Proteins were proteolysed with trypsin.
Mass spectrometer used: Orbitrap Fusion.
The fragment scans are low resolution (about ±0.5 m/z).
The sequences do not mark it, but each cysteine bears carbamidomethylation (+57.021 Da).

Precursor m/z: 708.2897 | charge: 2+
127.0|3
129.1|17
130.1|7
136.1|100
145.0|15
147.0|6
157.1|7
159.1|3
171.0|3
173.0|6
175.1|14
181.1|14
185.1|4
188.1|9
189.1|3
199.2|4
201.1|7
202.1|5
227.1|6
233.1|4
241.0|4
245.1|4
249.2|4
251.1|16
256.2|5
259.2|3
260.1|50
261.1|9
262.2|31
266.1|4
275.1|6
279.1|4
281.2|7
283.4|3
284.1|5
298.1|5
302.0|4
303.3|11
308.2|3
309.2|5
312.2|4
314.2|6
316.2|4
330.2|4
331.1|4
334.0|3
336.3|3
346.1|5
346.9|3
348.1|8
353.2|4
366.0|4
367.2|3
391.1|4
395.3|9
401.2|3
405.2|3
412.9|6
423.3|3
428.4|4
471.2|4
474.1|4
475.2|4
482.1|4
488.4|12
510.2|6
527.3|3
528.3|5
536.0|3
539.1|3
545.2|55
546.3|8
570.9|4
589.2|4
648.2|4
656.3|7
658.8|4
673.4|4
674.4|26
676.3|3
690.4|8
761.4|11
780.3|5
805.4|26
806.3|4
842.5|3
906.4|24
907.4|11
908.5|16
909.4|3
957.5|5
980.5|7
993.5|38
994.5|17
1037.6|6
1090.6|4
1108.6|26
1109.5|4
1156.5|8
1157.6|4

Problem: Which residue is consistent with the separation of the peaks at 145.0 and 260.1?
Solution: The residue mass of aspartate (D) is 115.0, which matches the gap of 115.1.

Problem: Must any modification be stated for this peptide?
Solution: No modifications to list.

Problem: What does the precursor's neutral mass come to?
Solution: (m/z − 1.00728) × 2 = 1414.565 Da.

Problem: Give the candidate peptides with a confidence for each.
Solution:
  SGDYSTMEGPESR | 99%

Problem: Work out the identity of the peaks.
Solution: 136.1 (imm Y), 545.2 (y5), 260.1 (b3), 993.5 (y9), 262.2 (y2), 674.4 (y6), 805.4 (y7), 906.4 (y8), 994.5 (y9 iso1), 145.0 (b2), 175.1 (y1), 488.4 (y4 or y9-H2O++), 907.4 (y8 iso1), 1156.5 (y10), 546.3 (y5 iso1), 157.1 (y1-H2O), 656.3 (y6-H2O), 510.2 (b5), 528.3 (y5-NH3), 245.1 (y2-NH3), 471.2 (y4-NH3), 1157.6 (y10 iso1), 806.3 (y7 iso1), 127.0 (b2-H2O), 527.3 (y5-H2O), 405.2 (b4-H2O), 423.3 (b4)